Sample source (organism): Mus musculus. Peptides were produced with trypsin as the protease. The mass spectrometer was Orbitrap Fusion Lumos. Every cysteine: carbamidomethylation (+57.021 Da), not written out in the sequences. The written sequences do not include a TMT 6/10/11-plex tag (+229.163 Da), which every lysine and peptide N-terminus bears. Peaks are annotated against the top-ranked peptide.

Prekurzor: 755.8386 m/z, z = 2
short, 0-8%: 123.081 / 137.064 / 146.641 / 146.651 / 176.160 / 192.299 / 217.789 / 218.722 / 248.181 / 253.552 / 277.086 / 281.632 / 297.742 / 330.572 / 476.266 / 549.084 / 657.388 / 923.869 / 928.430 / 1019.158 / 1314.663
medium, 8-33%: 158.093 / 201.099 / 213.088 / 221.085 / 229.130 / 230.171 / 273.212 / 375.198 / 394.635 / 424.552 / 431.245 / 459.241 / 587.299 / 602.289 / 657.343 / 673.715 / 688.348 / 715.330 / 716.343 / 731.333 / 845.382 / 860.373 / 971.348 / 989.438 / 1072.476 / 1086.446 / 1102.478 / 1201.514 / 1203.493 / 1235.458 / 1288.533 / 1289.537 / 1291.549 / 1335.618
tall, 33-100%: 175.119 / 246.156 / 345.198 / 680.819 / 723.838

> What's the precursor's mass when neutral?
1509.663 Da, found by subtracting 1.00728 from the m/z and multiplying the difference by 2.

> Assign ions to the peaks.
723.838 (precursor-CH4SO++), 175.119 (y1), 246.156 (y2), 345.198 (b1), 716.343 (b4), 1102.478 (y10-CH4SO), 989.438 (b7), 230.171 (whole tag), 602.289 (y6-CH4SO), 845.382 (b5), 158.093 (y1-NH3), 731.333 (y7-CH4SO), 229.130 (y2-NH3), 587.299 (b3), 459.241 (b2), 431.245 (a2), 688.348 (a4), 1072.476 (b8-CH4SO), 1201.514 (b9-CH4SO), 375.198 (y3), 860.373 (y8-CH4SO)

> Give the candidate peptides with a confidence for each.
1) DNQEESGM(+15.99)EAR (confidence 99%)

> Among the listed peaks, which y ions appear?
y1, y2 and y3.

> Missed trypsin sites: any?
None present.

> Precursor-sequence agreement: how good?
The expected m/z is 755.8357, making the error +3.8 ppm.

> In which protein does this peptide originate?
CAAX prenyl protease 1 homolog (Zmpste24, Q80W54), residues 293 to 303.